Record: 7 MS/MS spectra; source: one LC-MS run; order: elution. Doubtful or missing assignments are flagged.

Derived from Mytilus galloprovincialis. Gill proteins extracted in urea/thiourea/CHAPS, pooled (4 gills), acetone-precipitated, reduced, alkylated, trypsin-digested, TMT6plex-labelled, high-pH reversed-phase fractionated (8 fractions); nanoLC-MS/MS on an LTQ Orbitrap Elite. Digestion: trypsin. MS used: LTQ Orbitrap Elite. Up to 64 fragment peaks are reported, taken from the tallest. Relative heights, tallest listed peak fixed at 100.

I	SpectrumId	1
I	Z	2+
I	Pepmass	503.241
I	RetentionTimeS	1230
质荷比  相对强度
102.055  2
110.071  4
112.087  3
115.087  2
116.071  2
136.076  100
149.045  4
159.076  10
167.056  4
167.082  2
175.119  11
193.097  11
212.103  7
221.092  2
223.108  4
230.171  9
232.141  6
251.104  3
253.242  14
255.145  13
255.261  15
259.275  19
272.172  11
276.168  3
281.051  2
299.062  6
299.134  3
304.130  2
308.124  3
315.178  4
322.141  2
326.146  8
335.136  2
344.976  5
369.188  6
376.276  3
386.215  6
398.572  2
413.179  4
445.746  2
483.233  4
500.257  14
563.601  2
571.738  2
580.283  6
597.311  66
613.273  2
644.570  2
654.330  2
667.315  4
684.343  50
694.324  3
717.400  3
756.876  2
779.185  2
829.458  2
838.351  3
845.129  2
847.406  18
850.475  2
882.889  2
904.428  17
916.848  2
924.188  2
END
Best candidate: no confident match

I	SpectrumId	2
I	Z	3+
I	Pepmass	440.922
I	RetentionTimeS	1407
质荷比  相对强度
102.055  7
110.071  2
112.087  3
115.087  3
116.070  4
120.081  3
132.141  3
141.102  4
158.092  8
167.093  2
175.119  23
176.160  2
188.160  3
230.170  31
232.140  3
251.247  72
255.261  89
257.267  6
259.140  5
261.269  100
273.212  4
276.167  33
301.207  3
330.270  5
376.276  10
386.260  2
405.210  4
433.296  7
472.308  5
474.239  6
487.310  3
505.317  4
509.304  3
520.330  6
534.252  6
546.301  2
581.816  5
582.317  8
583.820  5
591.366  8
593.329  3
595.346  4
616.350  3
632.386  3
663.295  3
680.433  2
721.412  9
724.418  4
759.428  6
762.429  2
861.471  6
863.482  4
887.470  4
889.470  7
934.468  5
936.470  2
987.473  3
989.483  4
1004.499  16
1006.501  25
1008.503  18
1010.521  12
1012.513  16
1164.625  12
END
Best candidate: (+229.16)-AK(+229.16)EEETR [probable, 90%]
Taxon: Mytilus galloprovincialis
Annotation: imm. E = 102.055 | imm. R-NH3 = 112.087 | y1-NH3 = 158.092 | y1 = 175.119 | intact tag = 230.170 | y2-NH3 = 259.140 | a1 = 273.212 | y2 = 276.167 | b1 = 301.207 | y3 = 405.210 | y4 = 534.252 | y5 = 663.295

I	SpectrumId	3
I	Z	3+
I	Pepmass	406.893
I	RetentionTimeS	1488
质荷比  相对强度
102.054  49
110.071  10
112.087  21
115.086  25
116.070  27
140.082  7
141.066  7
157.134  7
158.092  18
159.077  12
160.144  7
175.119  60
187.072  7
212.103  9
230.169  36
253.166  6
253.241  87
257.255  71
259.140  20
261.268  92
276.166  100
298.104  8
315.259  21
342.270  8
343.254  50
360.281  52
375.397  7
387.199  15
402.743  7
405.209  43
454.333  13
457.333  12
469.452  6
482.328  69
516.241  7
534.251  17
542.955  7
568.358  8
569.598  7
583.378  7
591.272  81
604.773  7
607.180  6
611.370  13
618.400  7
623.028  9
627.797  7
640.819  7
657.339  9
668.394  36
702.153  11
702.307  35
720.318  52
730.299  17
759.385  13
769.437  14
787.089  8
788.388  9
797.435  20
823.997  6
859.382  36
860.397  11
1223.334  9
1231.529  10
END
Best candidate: (+229.16)-IREGEETR [confident, 99%]
Taxon: Mytilus galloprovincialis
Annotation: imm. E = 102.054 | imm. R-NH3 = 112.087 | y1-NH3 = 158.092 | int. EG-CO = 159.077 | y1 = 175.119 | int. EG = 187.072 | intact tag = 230.169 | y2-NH3 = 259.140 | y2 = 276.166 | a1 = 315.259 | b1 = 343.254 | y3-H2O = 387.199 | y3 = 405.209 | b2-NH3 = 482.328 | y4-H2O = 516.241 | y4 = 534.251 | y5 = 591.272 | b3-NH3 = 611.370 | b4-NH3 = 668.394 | y6-H2O = 702.307 | y6 = 720.318 | b5-NH3 = 797.435 | y7-NH3 = 859.382

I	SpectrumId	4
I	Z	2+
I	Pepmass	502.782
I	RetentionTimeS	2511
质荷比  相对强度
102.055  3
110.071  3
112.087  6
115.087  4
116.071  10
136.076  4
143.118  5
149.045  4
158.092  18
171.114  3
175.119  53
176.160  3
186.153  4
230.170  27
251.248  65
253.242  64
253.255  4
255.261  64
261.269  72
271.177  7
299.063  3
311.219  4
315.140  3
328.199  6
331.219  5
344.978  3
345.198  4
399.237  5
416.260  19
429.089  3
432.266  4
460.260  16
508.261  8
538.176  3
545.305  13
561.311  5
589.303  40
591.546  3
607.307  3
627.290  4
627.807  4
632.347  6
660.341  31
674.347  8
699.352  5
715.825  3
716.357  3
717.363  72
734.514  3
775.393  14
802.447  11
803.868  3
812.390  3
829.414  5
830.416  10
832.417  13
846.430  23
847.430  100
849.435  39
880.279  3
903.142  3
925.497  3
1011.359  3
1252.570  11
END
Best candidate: (+229.16)-TEEAGLR [probable, 95%]
Taxon: Mytilus galloprovincialis
Annotation: imm. E = 102.055 | imm. R-NH3 = 112.087 | y1-NH3 = 158.092 | y1 = 175.119 | intact tag = 230.170 | y2-NH3 = 271.177 | y3-NH3 = 328.199 | b1 = 331.219 | y4-NH3 = 399.237 | y4 = 416.260 | a2 = 432.266 | b2 = 460.260 | y5 = 545.305 | a3 = 561.311 | b3 = 589.303 | a4 = 632.347 | b4 = 660.341 | y6 = 674.347 | b5-H2O = 699.352 | b5 = 717.363

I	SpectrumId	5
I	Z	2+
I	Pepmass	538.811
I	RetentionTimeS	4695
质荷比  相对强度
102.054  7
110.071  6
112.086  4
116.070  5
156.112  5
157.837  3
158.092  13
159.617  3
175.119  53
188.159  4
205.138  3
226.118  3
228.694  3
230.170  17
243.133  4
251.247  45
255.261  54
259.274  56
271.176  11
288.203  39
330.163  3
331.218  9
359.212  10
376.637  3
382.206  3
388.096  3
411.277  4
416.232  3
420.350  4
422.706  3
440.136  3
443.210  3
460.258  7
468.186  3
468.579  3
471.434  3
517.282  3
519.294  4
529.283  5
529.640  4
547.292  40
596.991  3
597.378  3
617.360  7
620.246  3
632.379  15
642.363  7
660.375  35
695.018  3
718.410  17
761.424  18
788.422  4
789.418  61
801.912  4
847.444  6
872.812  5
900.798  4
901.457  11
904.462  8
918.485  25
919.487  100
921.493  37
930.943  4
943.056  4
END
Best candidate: (+229.16)-ETSLELR [probable, 85%]
Taxon: Mytilus galloprovincialis
Annotation: imm. E = 102.054 | imm. R-NH3 = 112.086 | y1-NH3 = 158.092 | y1 = 175.119 | intact tag = 230.170 | y2-NH3 = 271.176 | y2 = 288.203 | int. SLE = 330.163 | a1 = 331.218 | b1 = 359.212 | b2 = 460.258 | a3 = 519.294 | b3-H2O = 529.283 | b3 = 547.292 | y5 = 617.360 | a4 = 632.379 | b4-H2O = 642.363 | b4 = 660.375 | y6 = 718.410 | a5 = 761.424 | b5 = 789.418

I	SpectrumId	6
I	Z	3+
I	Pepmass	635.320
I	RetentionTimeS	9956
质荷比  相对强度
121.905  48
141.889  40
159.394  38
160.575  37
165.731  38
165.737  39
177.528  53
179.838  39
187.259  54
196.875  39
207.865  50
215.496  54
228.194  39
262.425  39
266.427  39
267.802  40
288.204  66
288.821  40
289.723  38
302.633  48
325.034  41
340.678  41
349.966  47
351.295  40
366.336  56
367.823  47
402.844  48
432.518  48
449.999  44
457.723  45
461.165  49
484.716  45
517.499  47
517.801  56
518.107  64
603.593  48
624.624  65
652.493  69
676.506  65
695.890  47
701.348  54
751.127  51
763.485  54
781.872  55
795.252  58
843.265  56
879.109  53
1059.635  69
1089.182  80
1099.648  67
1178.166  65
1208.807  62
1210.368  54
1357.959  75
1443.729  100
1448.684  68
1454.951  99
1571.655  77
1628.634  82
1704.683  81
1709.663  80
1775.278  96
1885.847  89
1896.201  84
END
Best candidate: no reliable match

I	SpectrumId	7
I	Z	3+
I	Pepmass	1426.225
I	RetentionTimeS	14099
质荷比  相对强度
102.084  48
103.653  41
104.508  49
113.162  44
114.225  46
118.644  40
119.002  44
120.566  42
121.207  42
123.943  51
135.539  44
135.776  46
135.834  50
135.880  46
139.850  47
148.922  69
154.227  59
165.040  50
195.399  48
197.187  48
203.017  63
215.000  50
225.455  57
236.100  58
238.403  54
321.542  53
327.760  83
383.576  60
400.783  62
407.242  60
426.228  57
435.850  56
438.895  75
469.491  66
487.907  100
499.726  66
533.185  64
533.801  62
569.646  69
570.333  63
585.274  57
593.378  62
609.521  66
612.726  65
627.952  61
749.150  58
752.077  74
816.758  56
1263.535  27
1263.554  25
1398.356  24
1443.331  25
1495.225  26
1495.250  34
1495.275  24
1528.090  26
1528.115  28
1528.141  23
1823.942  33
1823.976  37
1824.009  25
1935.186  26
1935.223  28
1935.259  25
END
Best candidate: no peptide assigned